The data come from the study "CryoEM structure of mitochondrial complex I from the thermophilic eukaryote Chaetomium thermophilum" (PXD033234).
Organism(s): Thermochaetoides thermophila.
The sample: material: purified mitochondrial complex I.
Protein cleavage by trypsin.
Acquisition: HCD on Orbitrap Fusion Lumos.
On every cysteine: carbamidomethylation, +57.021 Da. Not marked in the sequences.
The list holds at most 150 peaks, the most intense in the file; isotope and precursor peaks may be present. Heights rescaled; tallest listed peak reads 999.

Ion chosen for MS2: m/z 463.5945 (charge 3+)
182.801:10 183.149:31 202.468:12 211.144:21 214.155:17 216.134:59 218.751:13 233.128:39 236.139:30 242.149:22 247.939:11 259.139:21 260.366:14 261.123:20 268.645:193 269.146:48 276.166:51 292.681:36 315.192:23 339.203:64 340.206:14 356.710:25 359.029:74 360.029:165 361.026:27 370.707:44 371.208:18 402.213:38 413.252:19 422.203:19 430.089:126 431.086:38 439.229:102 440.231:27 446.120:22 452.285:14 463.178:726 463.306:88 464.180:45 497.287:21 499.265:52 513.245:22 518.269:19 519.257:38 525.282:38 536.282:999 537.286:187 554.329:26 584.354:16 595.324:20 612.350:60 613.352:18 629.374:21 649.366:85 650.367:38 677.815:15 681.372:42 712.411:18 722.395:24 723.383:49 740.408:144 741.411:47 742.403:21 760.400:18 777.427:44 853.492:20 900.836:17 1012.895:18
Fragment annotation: 183.149: PL-28 internal | 211.144: PL internal | 214.155: LQ-28 internal | 216.134: b2 | 233.128: PY-28 internal | 242.149: LQ internal | 259.139: y2-17 | 261.123: PY internal | 268.645: y4^2+ | 269.146: y4^2+ isotope | 276.166: y2 | 339.203: PLQ internal | 340.206: PLQ internal isotope | 370.707: b6^2+ | 371.208: b6^2+ isotope | 402.213: b3 | 422.203: y3-17 | 439.229: y3 | 440.231: y3 isotope | 452.285: PLQI internal | 499.265: b4 | 518.269: y4-18 | 519.257: y4-17 | 525.282: WPLQ internal | 536.282: y4 | 537.286: y4 isotope | 584.354: a5 | 595.324: b5-17 | 612.350: b5 | 613.352: b5 isotope | 649.366: y5 | 650.367: y5 isotope | 712.411: a6 | 722.395: b6-18 | 723.383: b6-17 | 740.408: b6 | 741.411: b6 isotope | 760.400: y6-17 | 777.427: y6 | 853.492: b7
Proposed sequence: SKWPLQIPYTR
Reliability: 99%
Modifications: none; Elemental formula: C66H101N17O16; Intensity explained: 62%; Organism: Chaetomium thermophilum; Measured neutral mass: 1387.762 Da; Stretches of unproven order: S1-K2, T10-R11